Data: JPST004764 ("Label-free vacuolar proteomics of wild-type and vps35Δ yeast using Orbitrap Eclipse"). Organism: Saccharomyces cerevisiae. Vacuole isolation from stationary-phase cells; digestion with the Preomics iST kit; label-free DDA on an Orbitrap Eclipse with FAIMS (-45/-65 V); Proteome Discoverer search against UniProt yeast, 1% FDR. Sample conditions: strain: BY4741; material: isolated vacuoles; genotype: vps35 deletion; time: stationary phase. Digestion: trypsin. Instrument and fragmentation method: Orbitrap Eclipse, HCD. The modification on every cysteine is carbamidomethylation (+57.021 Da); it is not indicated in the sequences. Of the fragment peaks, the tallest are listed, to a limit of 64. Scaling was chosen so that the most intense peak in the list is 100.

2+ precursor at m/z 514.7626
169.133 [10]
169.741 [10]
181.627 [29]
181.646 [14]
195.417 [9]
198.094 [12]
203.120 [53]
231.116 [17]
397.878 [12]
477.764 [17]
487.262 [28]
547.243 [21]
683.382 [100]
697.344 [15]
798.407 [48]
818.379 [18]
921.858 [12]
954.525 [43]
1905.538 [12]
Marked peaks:
ion	m/z
y(4)	487.262
y(6)	683.382
y(7)	798.407
b(2)	231.116
a(2)	203.120
First choice: MVDPVPNTR (80%)
Measured neutral mass: 1027.511 Da